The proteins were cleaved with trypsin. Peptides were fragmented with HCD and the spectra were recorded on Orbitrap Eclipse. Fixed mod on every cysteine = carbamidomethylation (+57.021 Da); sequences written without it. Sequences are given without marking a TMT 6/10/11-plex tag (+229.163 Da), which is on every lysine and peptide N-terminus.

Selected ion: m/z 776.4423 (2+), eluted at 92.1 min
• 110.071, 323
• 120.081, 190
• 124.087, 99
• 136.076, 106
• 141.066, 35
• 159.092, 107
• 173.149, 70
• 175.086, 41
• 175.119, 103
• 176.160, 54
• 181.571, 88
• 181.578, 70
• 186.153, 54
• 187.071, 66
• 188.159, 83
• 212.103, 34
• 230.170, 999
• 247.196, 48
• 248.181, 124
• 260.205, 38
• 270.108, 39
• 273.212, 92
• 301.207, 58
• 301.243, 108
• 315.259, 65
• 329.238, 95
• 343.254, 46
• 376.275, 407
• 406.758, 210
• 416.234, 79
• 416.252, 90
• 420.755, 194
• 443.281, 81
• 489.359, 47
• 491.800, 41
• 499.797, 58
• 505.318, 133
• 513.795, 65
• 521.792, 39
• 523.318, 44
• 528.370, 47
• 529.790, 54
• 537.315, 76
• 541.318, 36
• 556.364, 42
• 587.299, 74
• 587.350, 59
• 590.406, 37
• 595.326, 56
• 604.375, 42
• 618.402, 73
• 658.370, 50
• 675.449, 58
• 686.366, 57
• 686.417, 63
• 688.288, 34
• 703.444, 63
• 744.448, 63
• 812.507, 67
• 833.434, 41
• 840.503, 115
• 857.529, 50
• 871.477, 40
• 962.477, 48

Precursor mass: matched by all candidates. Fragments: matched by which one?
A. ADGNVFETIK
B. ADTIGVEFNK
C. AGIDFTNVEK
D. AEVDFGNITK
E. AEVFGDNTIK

Selected: A, ADGNVFETIK. b and y ion matches: 9 for A, 3 for B, 4 for C, 4 for D and 5 for E.

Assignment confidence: 99%
Fragment ions: {"230.170": "intact tag", "376.275": "y1", "120.081": "imm. F", "273.212": "a1", "416.234": "b2", "587.299": "b4", "301.207": "b1", "686.366": "b5", "658.370": "a5", "962.477": "b7", "489.359": "y2", "833.434": "b6", "590.406": "y3"}